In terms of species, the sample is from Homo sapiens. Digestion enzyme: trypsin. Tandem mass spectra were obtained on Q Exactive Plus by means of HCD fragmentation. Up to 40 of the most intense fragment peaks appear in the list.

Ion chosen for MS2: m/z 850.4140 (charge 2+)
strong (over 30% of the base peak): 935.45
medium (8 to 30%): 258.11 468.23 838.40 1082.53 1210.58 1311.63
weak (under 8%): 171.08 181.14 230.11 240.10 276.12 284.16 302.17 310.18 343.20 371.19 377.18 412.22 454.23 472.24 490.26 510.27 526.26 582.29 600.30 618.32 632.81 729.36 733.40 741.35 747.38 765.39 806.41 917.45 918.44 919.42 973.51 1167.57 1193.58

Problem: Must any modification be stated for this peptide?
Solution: Yes, it has a heavy SILAC label on R15.

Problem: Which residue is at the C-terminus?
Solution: It is arginine (R).

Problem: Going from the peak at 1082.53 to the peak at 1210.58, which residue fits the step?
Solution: Measured gap 128.05 versus residue mass 128.06: a match to glutamine (Q).

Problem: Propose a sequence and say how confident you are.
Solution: TSSLTQFPPSQSEER(+6), 99%

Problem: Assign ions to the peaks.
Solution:
181.14  y1
310.18  y2
526.26  y4
741.35  y6
838.40  y7
935.45  y8
468.23  y8(2+)
1082.53  y9
1210.58  y10
1311.63  y11
276.12  b3
618.32  b6
765.39  b7
917.45  y8-H2O
918.44  y8-NH3
171.08  b2-H2O
258.11  b3-H2O
371.19  b4-H2O
472.24  b5-H2O
600.30  b6-H2O
747.38  b7-H2O
230.11  int TQ
284.16  int SLT-H2O
302.17  int SLT
343.20  int LTQ
377.18  int TQF